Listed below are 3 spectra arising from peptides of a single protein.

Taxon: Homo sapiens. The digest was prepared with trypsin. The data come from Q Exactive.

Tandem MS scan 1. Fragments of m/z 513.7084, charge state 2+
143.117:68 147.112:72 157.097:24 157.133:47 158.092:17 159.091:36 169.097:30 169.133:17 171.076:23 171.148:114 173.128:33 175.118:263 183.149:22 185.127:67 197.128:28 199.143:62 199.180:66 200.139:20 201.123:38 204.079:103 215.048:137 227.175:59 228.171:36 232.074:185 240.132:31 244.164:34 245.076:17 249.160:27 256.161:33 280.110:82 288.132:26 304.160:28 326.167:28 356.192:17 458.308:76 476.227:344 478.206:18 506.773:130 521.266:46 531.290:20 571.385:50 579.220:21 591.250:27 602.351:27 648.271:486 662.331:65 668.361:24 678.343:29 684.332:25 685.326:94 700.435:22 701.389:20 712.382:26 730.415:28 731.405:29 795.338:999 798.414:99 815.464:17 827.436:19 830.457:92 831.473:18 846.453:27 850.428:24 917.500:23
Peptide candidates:
1. AC(+57.02)FGDWDR (99%)
Ion assignments:
ion	m/z
y6	795.338
y5	648.271
y3	476.227
y1	175.118
b2	232.074
a2	204.079
Imm-W	159.091
y4	591.250
y1-17	158.092

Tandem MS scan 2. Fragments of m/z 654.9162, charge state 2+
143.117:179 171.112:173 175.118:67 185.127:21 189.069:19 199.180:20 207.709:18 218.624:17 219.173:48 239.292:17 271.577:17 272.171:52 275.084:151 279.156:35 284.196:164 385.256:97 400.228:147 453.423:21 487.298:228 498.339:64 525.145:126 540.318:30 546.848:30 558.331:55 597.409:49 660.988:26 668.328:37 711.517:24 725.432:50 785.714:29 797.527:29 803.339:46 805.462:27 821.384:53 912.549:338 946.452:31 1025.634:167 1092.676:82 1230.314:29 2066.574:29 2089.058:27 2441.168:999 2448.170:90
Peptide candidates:
1. GLLIDSLVLLPR (99%)
Ion assignments:
ion	m/z
y8	912.549
a2	143.117
b2	171.112
y9	1025.634
b3	284.196
y3	385.256
y1	175.118
y4	498.339
y2	272.171
y5	597.409
y7	797.527

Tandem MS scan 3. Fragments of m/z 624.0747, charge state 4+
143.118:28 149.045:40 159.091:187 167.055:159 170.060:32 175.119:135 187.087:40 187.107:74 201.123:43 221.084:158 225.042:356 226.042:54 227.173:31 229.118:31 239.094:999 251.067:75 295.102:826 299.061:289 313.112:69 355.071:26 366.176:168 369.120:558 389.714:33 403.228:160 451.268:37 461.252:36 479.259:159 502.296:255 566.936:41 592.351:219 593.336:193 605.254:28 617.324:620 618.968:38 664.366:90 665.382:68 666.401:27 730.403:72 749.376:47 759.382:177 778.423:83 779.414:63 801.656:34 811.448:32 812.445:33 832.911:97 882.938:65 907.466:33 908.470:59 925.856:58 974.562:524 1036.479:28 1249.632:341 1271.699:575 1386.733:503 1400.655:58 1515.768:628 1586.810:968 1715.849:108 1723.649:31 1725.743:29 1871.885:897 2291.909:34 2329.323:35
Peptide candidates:
1. LDHLIWEAEDTRGQVLDVVER (99%)
Ion assignments:
ion	m/z
y14	1586.810
y13	1515.768
y5	617.324
y11	1271.699
y12	1386.733
y4	502.296
b5	592.351
Imm-W	159.091
b3	366.176
y3	403.228
b4	479.259
y1	175.119
y15	1715.849
b14^2+	832.911
b6	778.423
y6	730.403
y13-18^2+	749.376
a2	201.123
a4	451.268
b4-18	461.252
b7	907.466
b6^2+	389.714
y7-17	812.445
internal-LI	227.173
b2	229.118

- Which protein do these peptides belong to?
  Laminin subunit beta-2 (LAMB2, P55268).